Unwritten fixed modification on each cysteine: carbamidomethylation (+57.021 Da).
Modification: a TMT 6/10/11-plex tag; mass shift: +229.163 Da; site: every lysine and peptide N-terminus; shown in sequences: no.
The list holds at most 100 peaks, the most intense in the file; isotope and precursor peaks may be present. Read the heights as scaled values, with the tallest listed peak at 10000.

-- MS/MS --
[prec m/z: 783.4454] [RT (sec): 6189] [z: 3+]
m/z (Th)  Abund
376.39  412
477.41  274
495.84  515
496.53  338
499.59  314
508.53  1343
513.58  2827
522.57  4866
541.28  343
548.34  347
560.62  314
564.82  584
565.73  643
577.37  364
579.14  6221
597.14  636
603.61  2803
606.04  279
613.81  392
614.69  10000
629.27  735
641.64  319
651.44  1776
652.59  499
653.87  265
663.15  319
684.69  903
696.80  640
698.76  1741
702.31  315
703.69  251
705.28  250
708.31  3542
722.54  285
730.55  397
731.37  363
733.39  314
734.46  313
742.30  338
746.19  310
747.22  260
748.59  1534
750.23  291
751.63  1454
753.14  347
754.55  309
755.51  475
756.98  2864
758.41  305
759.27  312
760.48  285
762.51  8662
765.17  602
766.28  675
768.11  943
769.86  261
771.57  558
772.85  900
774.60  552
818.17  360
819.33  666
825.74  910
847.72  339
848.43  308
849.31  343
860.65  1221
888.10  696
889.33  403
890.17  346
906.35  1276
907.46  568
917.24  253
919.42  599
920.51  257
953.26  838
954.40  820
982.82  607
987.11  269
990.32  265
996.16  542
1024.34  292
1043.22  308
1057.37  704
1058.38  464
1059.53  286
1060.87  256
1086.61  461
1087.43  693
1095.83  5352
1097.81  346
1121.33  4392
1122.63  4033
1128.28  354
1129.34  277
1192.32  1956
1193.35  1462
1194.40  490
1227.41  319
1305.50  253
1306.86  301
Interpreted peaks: 522.57 is b9++ | 579.14 is b10++ | 614.69 is b11++ | 698.76 is b13++ | 756.98 is y6 | 819.33 is b7 | 860.65 is b16++ | 906.35 is b8 | 907.46 is b8 iso1 | 953.26 is y8 | 1043.22 is b9 | 1121.33 is y10 | 1192.32 is y11 | 1193.35 is y11 iso1 | 1227.41 is b11 | 1305.50 is y12
What it could be: {"AGPPVPASHIAPAPVQPPM[+15.9949]IR": "99%"}
Modified residues: oxidation on M19; Precursor mass error: +4.5 ppm; Explained intensity: 37%; Cleavages seen: 8 of 20; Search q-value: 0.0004; Observed mass: 2347.314 Da

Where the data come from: The sample was taken from Homo sapiens. Conditions of this sample: run type: fraction series; material: hiPSC-derived pancreatic endocrine cells and adult pancreatic islets (mixed in TMT pool); extract: basic pH reversed-phase peptide fraction. The proteins underwent trypsin digestion. Data were collected with CID fragmentation on Orbitrap Fusion. The fragment scans are low resolution (about ±0.5 m/z).